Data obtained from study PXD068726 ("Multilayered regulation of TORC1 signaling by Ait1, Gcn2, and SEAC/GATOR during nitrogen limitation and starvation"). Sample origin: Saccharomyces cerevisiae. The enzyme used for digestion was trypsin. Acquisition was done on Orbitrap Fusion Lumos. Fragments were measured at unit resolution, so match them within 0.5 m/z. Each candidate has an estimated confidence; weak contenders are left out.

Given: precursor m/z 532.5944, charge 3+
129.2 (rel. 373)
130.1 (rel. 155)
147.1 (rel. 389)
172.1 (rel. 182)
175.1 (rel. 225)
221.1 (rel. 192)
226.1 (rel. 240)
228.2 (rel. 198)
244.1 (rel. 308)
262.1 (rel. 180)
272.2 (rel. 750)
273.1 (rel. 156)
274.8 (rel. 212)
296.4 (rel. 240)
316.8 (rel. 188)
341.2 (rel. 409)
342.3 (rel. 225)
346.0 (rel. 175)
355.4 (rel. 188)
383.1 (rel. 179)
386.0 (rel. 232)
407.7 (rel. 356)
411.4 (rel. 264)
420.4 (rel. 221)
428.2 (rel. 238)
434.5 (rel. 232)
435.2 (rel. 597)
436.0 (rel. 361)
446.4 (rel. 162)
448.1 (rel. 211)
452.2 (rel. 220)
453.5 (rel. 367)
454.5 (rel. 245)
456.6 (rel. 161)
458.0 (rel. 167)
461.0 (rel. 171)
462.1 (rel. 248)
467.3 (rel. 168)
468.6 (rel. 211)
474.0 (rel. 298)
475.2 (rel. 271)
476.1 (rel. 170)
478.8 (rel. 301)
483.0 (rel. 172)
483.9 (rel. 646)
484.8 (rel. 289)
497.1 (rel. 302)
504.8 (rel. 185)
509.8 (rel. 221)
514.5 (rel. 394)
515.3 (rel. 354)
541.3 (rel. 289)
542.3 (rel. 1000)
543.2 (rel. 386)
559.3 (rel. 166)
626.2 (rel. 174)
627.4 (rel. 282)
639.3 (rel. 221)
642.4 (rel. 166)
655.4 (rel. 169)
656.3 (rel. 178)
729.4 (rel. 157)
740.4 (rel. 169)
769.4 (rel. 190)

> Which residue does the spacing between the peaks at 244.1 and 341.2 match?
With a residue mass of 97.1, proline (P) matches the gap of 97.1.

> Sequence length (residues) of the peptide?
Residue count: 14.

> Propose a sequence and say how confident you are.
RSPSNLNSTSVT[Phospho]PR
Certainty: 95%

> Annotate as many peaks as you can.
m/z 129.2: a1
m/z 175.1: y1
m/z 226.1: b2-H2O
m/z 244.1: b2
m/z 272.2: y2
m/z 341.2: b3
m/z 428.2: b4
m/z 541.3: y5-H3PO4
m/z 542.3: b5
m/z 543.2: b5 isotope
m/z 639.3: y5
m/z 642.4: y6-H3PO4
m/z 655.4: b6
m/z 729.4: y7-H3PO4
m/z 740.4: y6
m/z 769.4: b7

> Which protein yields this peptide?
Tricalbin-3 (TCB3, Q03640), residues 1339 to 1352.